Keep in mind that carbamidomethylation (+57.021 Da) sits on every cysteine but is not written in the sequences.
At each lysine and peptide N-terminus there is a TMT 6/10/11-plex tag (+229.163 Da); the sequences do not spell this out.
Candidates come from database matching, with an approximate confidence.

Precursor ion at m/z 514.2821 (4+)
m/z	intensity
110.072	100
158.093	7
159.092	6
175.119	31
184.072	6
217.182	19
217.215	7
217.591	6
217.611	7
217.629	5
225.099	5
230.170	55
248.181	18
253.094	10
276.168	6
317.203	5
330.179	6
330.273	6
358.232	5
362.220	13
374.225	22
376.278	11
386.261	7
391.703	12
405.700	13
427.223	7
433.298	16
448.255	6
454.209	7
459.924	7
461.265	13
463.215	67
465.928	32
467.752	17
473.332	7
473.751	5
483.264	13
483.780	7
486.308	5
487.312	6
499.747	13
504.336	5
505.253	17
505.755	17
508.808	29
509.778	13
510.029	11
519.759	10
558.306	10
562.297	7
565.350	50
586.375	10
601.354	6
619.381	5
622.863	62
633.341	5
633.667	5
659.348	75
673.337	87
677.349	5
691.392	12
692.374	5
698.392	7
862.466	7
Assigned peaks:
  110.07 H immonium
  673.34 b5
  659.35 y6
  463.22 b7++
  622.86 y9++
  230.17 cleaved tag
  565.35 y8++
  465.93 b9+++
  175.12 y1
  508.81 y7++
  374.23 b2
  405.70 b6++
  509.78 p-H2O++++
  461.27 y10+++
  691.39 y10++
  510.03 p-NH3++++
  558.31 b4
  519.76 b8++
  253.09 internal DH
  586.38 internal DLK
  562.30 y5
  698.39 b9++
  454.21 b7-H2O++
  158.09 y1-NH3
  448.26 y4
  276.17 y2
  330.18 y6++
  225.10 internal DH-CO
  317.20 b1
Interpretation: SGPSDHDLKPNATTR - 0.99
Precursor error: +1.7 ppm | Explained intensity: 71% | Bond coverage: 12 of 14 | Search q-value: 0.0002 | Organism: Rattus norvegicus | Order not fixed by the main ion series: P3-S4, A12-T13

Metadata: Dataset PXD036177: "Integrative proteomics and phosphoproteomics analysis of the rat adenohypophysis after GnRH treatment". The sample material stems from Rattus norvegicus. Recorded for this sample: material: adenohypophysis; multiplexed conditions: negative control and GnRH (gonadorelin) treated. Enzymatic digestion was performed using trypsin. Fragment spectra were generated by HCD and measured on Q Exactive HF.